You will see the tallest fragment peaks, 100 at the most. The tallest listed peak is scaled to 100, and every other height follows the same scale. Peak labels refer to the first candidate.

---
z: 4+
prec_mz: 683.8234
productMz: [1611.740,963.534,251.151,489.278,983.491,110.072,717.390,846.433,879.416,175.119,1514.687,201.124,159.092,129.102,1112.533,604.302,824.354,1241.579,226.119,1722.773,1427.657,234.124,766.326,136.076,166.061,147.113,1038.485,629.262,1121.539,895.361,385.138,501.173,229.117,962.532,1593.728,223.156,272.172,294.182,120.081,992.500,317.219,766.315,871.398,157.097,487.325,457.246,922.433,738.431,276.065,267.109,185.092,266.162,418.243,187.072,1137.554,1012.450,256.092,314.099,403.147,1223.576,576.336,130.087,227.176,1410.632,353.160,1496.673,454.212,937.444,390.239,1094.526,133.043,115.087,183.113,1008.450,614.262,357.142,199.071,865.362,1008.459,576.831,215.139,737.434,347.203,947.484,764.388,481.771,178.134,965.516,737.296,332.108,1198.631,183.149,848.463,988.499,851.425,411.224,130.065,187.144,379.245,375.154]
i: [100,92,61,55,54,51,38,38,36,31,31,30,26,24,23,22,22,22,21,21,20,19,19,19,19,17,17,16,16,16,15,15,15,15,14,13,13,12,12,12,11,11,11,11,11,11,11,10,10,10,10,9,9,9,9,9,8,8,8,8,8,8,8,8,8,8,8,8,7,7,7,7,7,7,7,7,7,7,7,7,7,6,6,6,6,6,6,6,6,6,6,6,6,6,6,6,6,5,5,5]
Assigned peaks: {"y1 +R": 175.119, "y3 +TA": 347.203, "y4 +A": 418.243, "y5 +A": 489.278, "y6 +D": 604.302, "y7 +L": 717.390, "y8 +E": 846.433, "y9 +H": 983.491, "y10 +E": 1112.533, "y11 +E": 1241.579, "y12 +W": 1427.657, "y13 +S": 1514.687, "y14 +P": 1611.740, "b2 +LH": 251.151, "b3 +K": 379.245, "b6 +PQC(cam)": 764.388, "b7 +D": 879.416, "b8 +L": 992.500, "b9 +E": 1121.539, "b16++": 1008.450, "y10-H2O": 1094.526, "y11-H2O": 1223.576, "y12-NH3": 1410.632, "y13-H2O": 1496.673, "y14-H2O": 1593.728, "y15-H2O": 1722.773, "a2": 223.156, "a7": 851.425, "int. PS-CO": 157.097, "int. PS": 185.092, "int. DA": 187.072, "int. DL-CO": 201.124, "int. PQ": 226.119, "int. DL": 229.117, "int. HK": 266.162, "int. EH": 267.109, "int. C(cam)D": 276.065, "int. PQC(cam)D": 501.173, "int. PQC(cam)DL": 614.262, "int. PSWEE": 629.262, "int. PSWEEH": 766.315, "immonium H": 110.072, "immonium C(cam)": 133.043, "immonium W": 159.092}
Peptide call: LHKPQC(cam)DLEPSWEEHELDAATAR - 99%
PTMs: carbamidomethylation on C6 | Formula: C117H178N34O40S | Calculated mass: 2731.2660 Da | Error: -0.6 ppm | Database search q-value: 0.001 | Stretches of unproven order: L1-H2, P4-C6, T21-A22

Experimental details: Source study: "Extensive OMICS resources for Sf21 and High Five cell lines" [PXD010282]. Species listed for the study: Spodoptera frugiperda and Trichoplusia ni. Protein cleavage by trypsin. Multiply charged fragments may be listed at their singly charged m/z, since the data were charge-deconvoluted.